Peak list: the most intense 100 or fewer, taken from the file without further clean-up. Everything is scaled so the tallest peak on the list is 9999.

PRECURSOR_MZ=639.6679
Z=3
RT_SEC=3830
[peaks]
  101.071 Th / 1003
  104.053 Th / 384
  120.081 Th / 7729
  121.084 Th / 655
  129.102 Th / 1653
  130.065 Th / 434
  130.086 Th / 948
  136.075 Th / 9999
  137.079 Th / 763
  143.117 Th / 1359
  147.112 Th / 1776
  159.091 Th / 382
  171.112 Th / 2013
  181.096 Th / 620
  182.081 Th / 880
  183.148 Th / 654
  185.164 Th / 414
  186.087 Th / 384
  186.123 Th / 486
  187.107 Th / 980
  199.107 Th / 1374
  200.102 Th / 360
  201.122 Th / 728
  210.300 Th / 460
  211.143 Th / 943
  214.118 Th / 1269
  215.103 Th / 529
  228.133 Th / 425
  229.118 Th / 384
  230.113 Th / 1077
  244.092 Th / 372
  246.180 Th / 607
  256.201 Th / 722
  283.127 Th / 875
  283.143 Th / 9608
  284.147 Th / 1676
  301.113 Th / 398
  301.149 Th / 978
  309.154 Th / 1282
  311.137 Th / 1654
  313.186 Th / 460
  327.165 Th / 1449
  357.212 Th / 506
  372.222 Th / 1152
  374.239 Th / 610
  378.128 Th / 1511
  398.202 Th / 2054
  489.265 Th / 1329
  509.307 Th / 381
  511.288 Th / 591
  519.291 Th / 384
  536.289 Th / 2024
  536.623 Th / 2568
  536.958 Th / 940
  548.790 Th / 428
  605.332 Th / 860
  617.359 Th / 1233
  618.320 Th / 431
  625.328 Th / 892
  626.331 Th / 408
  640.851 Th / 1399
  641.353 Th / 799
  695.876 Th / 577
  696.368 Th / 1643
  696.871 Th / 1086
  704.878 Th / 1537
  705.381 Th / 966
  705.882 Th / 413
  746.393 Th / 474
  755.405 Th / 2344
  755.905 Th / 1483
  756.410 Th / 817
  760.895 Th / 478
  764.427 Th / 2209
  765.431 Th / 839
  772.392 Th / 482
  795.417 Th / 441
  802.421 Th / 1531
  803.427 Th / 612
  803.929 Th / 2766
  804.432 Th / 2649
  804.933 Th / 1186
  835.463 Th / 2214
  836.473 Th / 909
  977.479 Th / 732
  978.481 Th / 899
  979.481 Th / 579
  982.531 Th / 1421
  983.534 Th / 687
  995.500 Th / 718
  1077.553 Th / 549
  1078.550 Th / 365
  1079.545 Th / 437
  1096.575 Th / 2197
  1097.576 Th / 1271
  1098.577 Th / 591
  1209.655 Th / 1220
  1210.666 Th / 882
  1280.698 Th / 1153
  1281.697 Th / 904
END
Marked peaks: 147.112 y1; 246.180 y2; 374.239 y3; 489.265 y4; 617.359 y5; 764.427 y6; 835.463 y7; 982.531 y8; 1096.575 y9; 548.790 y9^2; 1209.655 y10; 605.332 y10^2; 1280.698 y11; 704.878 y12^2; 755.405 y13^2; 803.929 y14^2; 536.289 y14^3; 311.137 b2; 129.102 y1-H2O; 130.086 y1-NH3; 357.212 y3-NH3; 1079.545 y9-NH3; 695.876 y12-H2O^2; 696.368 y12-NH3^2; 746.393 y13-H2O^2; 795.417 y14-NH3^2; 283.143 a2; 171.112 int PT-CO; 181.096 int PT-H2O; 199.107 int PT; 200.102 int QA; 228.133 int LN; 230.113 int TQ; 244.092 int DQ; 301.149 int TQA; 309.154 int PTQ-H2O; 313.186 int QAL; 327.165 int PTQ; 398.202 int PTQA; 511.288 int PTQAL; 625.328 int PTQALN; 101.071 immonium Q; 120.081 immonium F; 136.075 immonium Y; 121.084 immonium F 13C; 137.079 immonium Y 13C; 284.147 a2 13C; 536.623 y14^3 13C; 536.958 y14^3 13C2; 626.331 int PTQALN 13C; 696.871 y12-NH3^2 13C; 705.381 y12^2 13C; 705.882 y12^2 13C2; 755.905 y13^2 13C; 756.410 y13^2 13C2; 765.431 y6 13C; 804.432 y14^2 13C; 804.933 y14^2 13C2; 836.473 y7 13C; 983.534 y8 13C; 1097.576 y9 13C; 1098.577 y9 13C2; 1210.666 y10 13C; 1281.697 y11 13C
Peptide candidates:
- YFPTQALNFAFKDQVK 99%
Elemental formula: C92H133N21O24
Precursor error: -0.7 ppm
Share of listed intensity explained: 79%
Backbone bonds with an ion: 14 of 15
Source protein: ADP/ATP translocase (LOC116300298, A0A6P8I8U9)
Neutral mass: 1915.982 Da

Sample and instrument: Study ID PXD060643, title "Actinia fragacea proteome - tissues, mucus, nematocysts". Sample: Actinia fragacea. enzyme=trypsin. Source instrument: Q Exactive HF.